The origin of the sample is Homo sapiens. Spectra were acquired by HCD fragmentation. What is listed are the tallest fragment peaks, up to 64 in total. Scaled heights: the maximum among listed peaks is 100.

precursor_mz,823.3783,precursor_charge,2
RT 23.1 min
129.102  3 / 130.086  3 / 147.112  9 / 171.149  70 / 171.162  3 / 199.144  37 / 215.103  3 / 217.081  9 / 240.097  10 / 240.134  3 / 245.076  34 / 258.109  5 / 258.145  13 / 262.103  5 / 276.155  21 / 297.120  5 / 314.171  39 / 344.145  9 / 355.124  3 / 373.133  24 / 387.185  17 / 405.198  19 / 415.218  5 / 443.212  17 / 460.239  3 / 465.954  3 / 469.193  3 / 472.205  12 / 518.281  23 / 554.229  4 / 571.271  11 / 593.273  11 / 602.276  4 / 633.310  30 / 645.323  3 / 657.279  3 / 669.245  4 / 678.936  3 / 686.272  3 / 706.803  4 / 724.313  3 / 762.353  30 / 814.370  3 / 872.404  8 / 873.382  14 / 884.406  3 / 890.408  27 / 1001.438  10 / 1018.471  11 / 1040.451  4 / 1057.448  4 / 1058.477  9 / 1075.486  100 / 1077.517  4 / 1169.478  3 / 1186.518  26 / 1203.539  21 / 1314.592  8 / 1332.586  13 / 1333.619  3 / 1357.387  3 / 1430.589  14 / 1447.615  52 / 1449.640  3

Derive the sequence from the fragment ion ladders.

Precursor m/z 823.3783, charge 2+, neutral mass 1644.742 Da.

In the y series, reading runs from the C-terminus and begins at water plus a proton (19.018):
y1 147.112: +128.094 = K
y2 276.155: +129.043 = E
y3 405.198: +129.043 = E
y4 518.281: +113.083 = L/I
y5 633.310: +115.029 = D
y6 762.353: +129.043 = E
y7 890.408: +128.055 = Q
y8 1018.471: +128.063 = Q
y9 1075.486: +57.015 = G
y10 1203.539: +128.053 = Q
y11 1332.586: +129.047 = E
y12 1447.615: +115.029 = D
Last y ion to whole peptide (MH+): 198.13 = a mass that would fit V + V

Beginning at a proton (1.007), read the b ions from the N-terminus:
b2 199.144: +198.137 = a mass that would fit V + V
b3 314.171: +115.027 = D
b4 443.212: +129.041 = E
b5 571.271: +128.059 = Q
b? 884.406: +313.135 = a gap of unknown composition

So far the sequence reads (198.137 Da)DEQGQQEDLEEK, with masses in place of the unread parts. L is written for L/I.

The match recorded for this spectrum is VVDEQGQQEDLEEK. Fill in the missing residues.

198.137 Da is VV, whose residues add up to 198.137.
Its calculated mass is 1644.748 Da, and the precursor gives 1644.742.

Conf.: 99%
What each peak is: [(1075.486, "y9+"), (171.149, "a2+"), (1447.615, "y12+"), (314.171, "b3+"), (199.144, "b2+"), (245.076, "int(DE)"), (762.353, "y6+"), (633.310, "y5+"), (890.408, "y7+"), (1186.518, "y10-NH3+"), (373.133, "int(DEQ)"), (518.281, "y4+"), (1203.539, "y10+"), (276.155, "y2+"), (405.198, "y3+"), (443.212, "b4+"), (387.185, "y3-H2O+"), (1430.589, "y12-NH3+"), (873.382, "y7-NH3+"), (1332.586, "y11+"), (258.145, "y2-H2O+"), (472.205, "int(VDEQ)"), (593.273, "y10-H2O++"), (571.271, "b5+"), (1018.471, "y8+"), (1001.438, "y8-NH3+"), (240.097, "int(EQ-H2O)"), (344.145, "int(VDE)"), (147.112, "y1+"), (217.081, "int(DE-CO)"), (872.404, "y7-H2O+"), (415.218, "a4+"), (258.109, "int(EQ)"), (602.276, "y10++"), (129.102, "y1-H2O+"), (355.124, "int(DEQ-H2O)"), (814.370, "precursor-H2O++"), (130.086, "y1-NH3+"), (884.406, "b8+"), (724.313, "y12++"), (215.103, "int(VD)")]